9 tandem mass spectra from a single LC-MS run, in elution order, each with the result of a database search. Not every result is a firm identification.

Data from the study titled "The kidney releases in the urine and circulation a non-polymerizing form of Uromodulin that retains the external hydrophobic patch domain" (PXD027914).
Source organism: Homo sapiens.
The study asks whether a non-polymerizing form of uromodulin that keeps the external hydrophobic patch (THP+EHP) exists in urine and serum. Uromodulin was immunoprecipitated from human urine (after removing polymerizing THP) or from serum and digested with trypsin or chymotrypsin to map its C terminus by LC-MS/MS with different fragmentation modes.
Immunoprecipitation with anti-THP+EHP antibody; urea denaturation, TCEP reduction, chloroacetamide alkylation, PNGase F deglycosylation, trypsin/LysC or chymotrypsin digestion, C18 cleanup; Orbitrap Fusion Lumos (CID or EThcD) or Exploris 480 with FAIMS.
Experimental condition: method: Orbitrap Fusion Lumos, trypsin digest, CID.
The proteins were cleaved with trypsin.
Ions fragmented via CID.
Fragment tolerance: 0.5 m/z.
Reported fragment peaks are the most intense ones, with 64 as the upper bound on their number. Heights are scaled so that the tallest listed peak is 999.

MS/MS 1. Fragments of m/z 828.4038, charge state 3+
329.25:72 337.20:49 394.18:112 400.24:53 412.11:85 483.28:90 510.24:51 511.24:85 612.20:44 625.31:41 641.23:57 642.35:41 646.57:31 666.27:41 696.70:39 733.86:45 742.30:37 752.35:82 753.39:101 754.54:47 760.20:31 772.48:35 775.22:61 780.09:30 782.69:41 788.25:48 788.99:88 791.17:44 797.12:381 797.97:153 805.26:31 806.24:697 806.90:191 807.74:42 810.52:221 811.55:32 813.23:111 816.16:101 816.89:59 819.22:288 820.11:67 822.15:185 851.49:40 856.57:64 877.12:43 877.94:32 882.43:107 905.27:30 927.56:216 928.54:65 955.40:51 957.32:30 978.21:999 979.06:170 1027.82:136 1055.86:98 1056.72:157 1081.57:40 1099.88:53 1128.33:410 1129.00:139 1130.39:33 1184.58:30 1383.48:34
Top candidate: QVGSGVTTDQVQ[Deamidated]AEAKESGPTTYK with an M+1 precursor - 0.85
Molecular formula: C104H168N28O42
Precursor neutral mass: 2482.190 Da (M+1 peak)
Interpreted peaks: 978.21 -> y18^2; 1128.33 -> y22^2; 819.22 -> y15^2; 810.52 -> y15-H2O^2; 927.56 -> y17^2; 822.15 -> prec-H2O^3; 1027.82 -> y19^2 or b21-H2O^2; 394.18 -> y3-NH3; 882.43 -> y8; 753.39 -> y7; 1055.86 -> y20^2; 511.24 -> b6-NH3; 412.11 -> b5-NH3; 752.35 -> y22^3; 641.23 -> y12^2; 510.24 -> b6-H2O; 955.40 -> b10-H2O; 754.54 -> y7 iso1; 877.12 -> y16^2; 666.27 -> y6; 1081.57 -> y10; 1184.58 -> b12-NH3

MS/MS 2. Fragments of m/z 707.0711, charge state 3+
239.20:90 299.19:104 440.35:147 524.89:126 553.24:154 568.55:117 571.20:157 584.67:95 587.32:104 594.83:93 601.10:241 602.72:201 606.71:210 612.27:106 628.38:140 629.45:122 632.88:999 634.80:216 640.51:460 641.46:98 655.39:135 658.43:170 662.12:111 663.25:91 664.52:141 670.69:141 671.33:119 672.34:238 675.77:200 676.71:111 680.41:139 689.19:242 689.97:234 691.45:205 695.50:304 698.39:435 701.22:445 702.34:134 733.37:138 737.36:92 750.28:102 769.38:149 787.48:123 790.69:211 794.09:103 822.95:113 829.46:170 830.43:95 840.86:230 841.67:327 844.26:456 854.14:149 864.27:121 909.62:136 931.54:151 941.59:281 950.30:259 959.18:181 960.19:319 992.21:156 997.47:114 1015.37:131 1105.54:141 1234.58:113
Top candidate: TVTHTDLPSPLKQTISRPK - 0.90
Molecular formula: C93H159N27O29
Precursor error: +5.5 ppm
Precursor neutral mass: 2118.191 Da
Interpreted peaks: 640.51 -> y17^3; 960.19 -> y17^2; 840.86 -> y15^2; 790.69 -> y14^2; 829.46 -> y7; 733.37 -> y13^2; 909.62 -> y16^2; 655.39 -> b6; 830.43 -> y7 iso1; 584.67 -> y10^2

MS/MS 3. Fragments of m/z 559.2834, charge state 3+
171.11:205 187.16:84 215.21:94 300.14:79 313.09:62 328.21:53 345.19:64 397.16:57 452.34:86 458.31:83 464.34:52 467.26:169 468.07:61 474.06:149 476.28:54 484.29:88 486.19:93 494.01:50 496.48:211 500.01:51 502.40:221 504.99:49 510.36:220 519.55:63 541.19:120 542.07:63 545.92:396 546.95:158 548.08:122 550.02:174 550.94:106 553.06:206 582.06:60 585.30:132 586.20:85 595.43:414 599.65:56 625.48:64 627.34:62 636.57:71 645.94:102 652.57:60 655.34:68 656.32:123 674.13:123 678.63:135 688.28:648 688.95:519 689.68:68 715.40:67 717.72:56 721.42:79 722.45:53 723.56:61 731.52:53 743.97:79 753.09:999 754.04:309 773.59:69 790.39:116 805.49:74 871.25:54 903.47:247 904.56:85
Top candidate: unidentified
Precursor neutral mass: 1674.828 Da

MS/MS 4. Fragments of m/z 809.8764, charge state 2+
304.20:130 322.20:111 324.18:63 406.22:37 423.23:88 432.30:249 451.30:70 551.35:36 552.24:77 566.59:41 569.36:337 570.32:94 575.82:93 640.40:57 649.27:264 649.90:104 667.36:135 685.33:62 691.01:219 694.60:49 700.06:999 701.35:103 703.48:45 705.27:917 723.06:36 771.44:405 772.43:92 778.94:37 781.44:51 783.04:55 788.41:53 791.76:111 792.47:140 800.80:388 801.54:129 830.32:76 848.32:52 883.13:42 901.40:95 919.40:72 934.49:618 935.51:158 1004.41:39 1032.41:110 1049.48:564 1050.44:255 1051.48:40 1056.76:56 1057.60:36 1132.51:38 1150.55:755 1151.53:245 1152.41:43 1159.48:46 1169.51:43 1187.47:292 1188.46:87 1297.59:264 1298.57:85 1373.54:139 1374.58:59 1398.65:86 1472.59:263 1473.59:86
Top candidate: GYTFTDYAMHWVK - 0.99
Molecular formula: C77H103N17O20S
Precursor error: +6.0 ppm
Precursor neutral mass: 1617.738 Da
Interpreted peaks: 700.06 -> y11^2; 1150.55 -> y9; 934.49 -> y7; 1049.48 -> y8; 771.44 -> y6; 800.80 -> prec-H2O^2; 569.36 -> y4; 1187.47 -> b10; 1297.59 -> y10; 649.27 -> y10^2; 1472.59 -> b12; 1050.44 -> b9; 432.30 -> y3; 1151.53 -> y9 iso1; 691.01 -> y11-H2O^2; 935.51 -> y7 iso1; 1373.54 -> b11; 667.36 -> b6-H2O; 304.20 -> b3-H2O; 322.20 -> b3; 1032.41 -> b9-H2O; 901.40 -> b8-H2O; 575.82 -> y9^2; 772.43 -> y6 iso1; 1188.46 -> b10 iso1; 1473.59 -> b12 iso1; 1398.65 -> y11; 1298.57 -> y10 iso1; 552.24 -> b5-H2O; 830.32 -> b7-H2O; 919.40 -> b8; 451.30 -> b4-H2O; 685.33 -> b6; 1374.58 -> b11 iso1; 640.40 -> y10-H2O^2; 848.32 -> b7; 781.44 -> y12^2; 1159.48 -> a10; 1169.51 -> b10-H2O; 1051.48 -> b9 iso1; 1132.51 -> y9-H2O; 551.35 -> y4-H2O

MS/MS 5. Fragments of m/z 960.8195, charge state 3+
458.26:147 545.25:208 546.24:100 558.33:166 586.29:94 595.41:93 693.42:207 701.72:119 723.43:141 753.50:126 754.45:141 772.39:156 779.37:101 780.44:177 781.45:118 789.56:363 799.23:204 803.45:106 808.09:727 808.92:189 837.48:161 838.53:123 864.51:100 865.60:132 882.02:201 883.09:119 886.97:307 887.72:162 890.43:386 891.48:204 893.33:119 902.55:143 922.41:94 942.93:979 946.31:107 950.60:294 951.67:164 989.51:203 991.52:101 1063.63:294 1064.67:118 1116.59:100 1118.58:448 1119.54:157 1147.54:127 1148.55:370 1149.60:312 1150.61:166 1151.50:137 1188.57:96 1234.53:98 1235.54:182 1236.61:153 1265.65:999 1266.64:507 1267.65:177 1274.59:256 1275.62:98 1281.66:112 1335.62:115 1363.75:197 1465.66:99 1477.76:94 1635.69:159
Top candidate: RPQELVN[Deamidated]LLSDPDQGVEVTGHFETAK - 0.30; else RPQELVNLLSDPDQ[Deamidated]GVEVTGHFETAK - 0.30; else RPQELVNLLSDPDQGVEVTGHFETAK with an M+1 precursor - 0.15
Precursor neutral mass: 2879.437 Da
Interpreted peaks for the leading candidate: 808.09 -> y15^2; 1118.58 -> y10; 890.43 -> y8; 789.56 -> y7; 1274.59 -> y12; 891.48 -> y8 iso1; 989.51 -> y9; 882.02 -> b16^2; 1363.75 -> b12; 1119.54 -> y10 iso1; 772.39 -> y7-NH3; 723.43 -> b6; 865.60 -> y16^2; 701.72 -> y13^2; 1281.66 -> b23^2; 1275.62 -> y12 iso1; 595.41 -> y5

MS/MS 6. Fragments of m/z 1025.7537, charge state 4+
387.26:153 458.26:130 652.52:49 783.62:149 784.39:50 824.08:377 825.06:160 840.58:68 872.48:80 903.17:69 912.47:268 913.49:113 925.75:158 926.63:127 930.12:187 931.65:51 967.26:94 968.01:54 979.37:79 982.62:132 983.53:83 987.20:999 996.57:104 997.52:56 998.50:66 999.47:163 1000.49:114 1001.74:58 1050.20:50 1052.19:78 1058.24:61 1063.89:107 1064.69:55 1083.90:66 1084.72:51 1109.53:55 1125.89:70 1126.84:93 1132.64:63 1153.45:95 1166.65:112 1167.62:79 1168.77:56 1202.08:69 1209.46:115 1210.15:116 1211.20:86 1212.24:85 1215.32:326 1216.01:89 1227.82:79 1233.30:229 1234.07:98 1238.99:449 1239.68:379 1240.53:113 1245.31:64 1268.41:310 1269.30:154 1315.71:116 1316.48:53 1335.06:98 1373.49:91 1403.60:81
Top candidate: GVPMPN[Deamidated]KVIFITANEANHNSNTTTDEHGLAQFSITTTK - 0.20; else GVPMPNKVIFITANEAN[Deamidated]HNSNTTTDEHGLAQFSITTTK - 0.20; else GVPMPNKVIFITANEANHNSN[Deamidated]TTTDEHGLAQFSITTTK - 0.15; else GVPMPNKVIFITANEANHN[Deamidated]SNTTTDEHGLAQFSITTTK - 0.10
The fragments leave the site open.
Precursor neutral mass: 4098.986 Da
Interpreted peaks for the leading candidate: 1239.68 -> y34^3; 1268.41 -> b24-H2O^2; 1315.71 -> y36^3; 1209.46 -> y22^2; 1166.65 -> y11; 996.57 -> y9; 1335.06 -> b25^2; 1167.62 -> y11 iso1; 997.52 -> y9 iso1; 1109.53 -> y10; 968.01 -> b18^2; 652.52 -> y12^2

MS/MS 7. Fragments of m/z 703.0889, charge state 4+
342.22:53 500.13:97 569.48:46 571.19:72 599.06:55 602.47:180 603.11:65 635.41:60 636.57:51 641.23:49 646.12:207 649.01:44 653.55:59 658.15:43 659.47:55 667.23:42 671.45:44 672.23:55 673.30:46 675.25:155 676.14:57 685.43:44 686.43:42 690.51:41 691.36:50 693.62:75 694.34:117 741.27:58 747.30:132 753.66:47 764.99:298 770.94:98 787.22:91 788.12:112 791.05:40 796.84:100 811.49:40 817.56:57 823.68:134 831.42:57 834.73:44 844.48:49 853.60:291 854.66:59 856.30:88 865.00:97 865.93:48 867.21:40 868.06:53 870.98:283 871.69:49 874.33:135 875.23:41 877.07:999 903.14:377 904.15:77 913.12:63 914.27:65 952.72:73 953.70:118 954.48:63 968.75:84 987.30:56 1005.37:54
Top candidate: TVDKSTGKPTLYN[Deamidated]VSLVMSDTAGTC[Carbamidomethyl]Y - 0.90
Molecular formula: C120H193N29O44S2
Precursor error: +2.4 ppm
Precursor neutral mass: 2808.326 Da
Interpreted peaks: 877.07 -> b25^3; 903.14 -> b17^2; 853.60 -> b16^2; 646.12 -> b18^3 or b12^2; 602.47 -> b17^3; 675.25 -> b19^3; 874.33 -> y8; 823.68 -> b24^3; 747.30 -> b21^3; 788.12 -> b15-H2O^2; 796.84 -> b15^2; 770.94 -> b22^3; 500.13 -> y4; 787.22 -> y7; 856.30 -> y8-H2O; 968.75 -> b18^2; 571.19 -> y5; 1005.37 -> y9; 342.22 -> y2; 875.23 -> y8 iso1

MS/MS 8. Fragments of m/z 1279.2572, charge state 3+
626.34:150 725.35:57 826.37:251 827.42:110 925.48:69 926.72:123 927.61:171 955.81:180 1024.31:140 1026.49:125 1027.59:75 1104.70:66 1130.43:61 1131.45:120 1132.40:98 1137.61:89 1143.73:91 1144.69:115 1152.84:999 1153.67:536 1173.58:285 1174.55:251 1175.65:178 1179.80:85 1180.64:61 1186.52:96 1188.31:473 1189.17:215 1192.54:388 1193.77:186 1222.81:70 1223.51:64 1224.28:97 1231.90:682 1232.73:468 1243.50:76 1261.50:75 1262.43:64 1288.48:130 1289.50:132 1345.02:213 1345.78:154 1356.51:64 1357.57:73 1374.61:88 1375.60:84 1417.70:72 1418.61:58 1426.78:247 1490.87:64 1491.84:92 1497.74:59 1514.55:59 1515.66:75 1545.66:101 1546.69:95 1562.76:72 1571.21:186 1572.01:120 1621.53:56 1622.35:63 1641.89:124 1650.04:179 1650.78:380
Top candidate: FN[Deamidated]FQGTC[Carbamidomethyl]EYLLSAPC[Carbamidomethyl]HGPPLGAEN[Deamidated]FTVTVANEHR - 0.35; else FNFQ[Deamidated]GTC[Carbamidomethyl]EYLLSAPC[Carbamidomethyl]HGPPLGAEN[Deamidated]FTVTVANEHR - 0.20
The fragments leave the site open.
Precursor neutral mass: 3834.750 Da
Interpreted peaks for the leading candidate: 1152.84 -> y21^2; 1231.90 -> y23^2; 1188.31 -> y22^2; 1173.58 -> y10; 826.37 -> y7; 1345.02 -> y25^2; 1571.21 -> y28^2; 955.81 -> y18^2; 1650.04 -> y30^2; 626.34 -> y5; 1024.31 -> y19^2; 1288.48 -> y11 or y24^2; 1026.49 -> y9; 1131.45 -> b9-NH3; 827.42 -> y7 iso1; 1545.66 -> y14; 1132.40 -> b9-NH3 iso1; 1546.69 -> y14 iso1; 1143.73 -> y21-H2O^2; 1374.61 -> b11; 1375.60 -> b11 iso1; 1243.50 -> b10-H2O; 1261.50 -> b10; 1027.59 -> y9 iso1; 1515.66 -> b13-NH3; 1357.57 -> b11-NH3; 925.48 -> y8; 1356.51 -> b11-H2O; 1490.87 -> y27^2; 1262.43 -> b10 iso1; 1130.43 -> b9-H2O; 1514.55 -> b13-H2O; 725.35 -> y6

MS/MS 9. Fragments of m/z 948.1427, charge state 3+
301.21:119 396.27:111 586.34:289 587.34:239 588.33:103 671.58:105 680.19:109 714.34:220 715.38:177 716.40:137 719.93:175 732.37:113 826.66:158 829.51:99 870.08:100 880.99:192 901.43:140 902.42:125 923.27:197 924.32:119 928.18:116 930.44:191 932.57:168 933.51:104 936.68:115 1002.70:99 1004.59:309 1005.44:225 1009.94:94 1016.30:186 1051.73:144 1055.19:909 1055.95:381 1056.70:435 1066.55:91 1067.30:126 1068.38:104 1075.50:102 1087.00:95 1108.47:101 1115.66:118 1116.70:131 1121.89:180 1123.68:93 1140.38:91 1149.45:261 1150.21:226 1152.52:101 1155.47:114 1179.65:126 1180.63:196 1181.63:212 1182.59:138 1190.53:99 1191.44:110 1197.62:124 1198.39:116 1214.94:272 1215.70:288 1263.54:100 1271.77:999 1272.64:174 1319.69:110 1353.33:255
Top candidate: HYLMWGLSSDFWGEKPN[Deamidated]LSYIIGK - 0.75; else HYLMWGLSSDFWGEKPNLSYIIGK with an M+1 precursor - 0.10
A deamidated peptide is hard to tell from a heavier isotope of the unmodified one.
Precursor neutral mass: 2841.406 Da
Interpreted peaks for the leading candidate: 1271.77 -> y22^2; 1056.70 -> y19^2; 1149.45 -> y20^2; 1353.33 -> y23^2; 901.43 -> b7; 1116.70 -> b19-H2O^2 or y10-NH3; 301.21 -> b2; 1115.66 -> y10-H2O; 928.18 -> y16^2; 396.27 -> b3-H2O; 1319.69 -> y12; 1075.50 -> b9; 1263.54 -> b21^2; 1190.53 -> b10